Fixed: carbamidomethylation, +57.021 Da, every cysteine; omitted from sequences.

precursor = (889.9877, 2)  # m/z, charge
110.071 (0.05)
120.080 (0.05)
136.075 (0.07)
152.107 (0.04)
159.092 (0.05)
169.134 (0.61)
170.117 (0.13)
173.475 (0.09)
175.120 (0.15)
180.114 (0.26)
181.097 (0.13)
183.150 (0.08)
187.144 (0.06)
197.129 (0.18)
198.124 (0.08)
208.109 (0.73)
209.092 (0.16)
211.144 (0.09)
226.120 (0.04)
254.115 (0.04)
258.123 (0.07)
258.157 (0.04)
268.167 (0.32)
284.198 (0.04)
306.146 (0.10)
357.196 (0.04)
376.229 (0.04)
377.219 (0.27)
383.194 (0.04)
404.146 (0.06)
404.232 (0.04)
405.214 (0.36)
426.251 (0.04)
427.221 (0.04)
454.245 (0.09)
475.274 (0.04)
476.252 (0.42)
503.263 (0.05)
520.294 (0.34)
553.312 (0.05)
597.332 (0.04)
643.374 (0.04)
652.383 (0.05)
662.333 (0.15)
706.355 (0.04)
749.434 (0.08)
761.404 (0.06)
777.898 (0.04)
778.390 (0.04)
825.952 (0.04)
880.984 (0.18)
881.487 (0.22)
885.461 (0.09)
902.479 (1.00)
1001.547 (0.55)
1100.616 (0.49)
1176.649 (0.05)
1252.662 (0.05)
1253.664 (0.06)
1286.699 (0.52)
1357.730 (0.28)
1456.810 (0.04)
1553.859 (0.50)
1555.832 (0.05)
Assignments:
imm(W) 159.09
PV-CO internal 169.13
y1 175.12
PV internal 197.13
a2 198.12
b2-H2O 208.11
b2-NH3 209.09
b2 226.12
AW internal 258.12
PVA internal 268.17
b3-NH3 306.15
VAW internal 357.20
PVAD internal 383.19
b4-H2O 404.23
b4-NH3 405.21
PVAW internal 454.25
b5-H2O 475.27
b5-NH3 476.25
y3-NH3 503.26
y3 520.29
PVAWV internal 553.31
PVAWVV internal 652.38
b6-NH3 662.33
y5 706.36
b7-NH3 761.40
y14^2 825.95
precursor-H2O^2 880.98
precursor-H2O^2 iso1 881.49
y7-NH3 885.46
y7 902.48
y8 1001.55
y9 1100.62
y10 1286.70
y11 1357.73
y12 1456.81
y13 1553.86
Sequences that fit:
1. QPPVAWVVPVADK[+86.0368]MR, probability 90%
Theoretical neutral mass: 1777.9549 Da | Matched intensity: 80% | Bond coverage: 11 of 14 | Source protein: Epidermal growth factor receptor substrate 15-like 1 (Eps15l1, Q60902) | Protein positions: 262-276 | Organism: Mus musculus | Neutral mass: 1777.961 Da | Stretches of unproven order: P9-V10, A11-D12, K13-M14

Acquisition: Material from Mus musculus was analysed. Digest: trypsin. Instrument: Q Exactive Plus; fragmentation: HCD.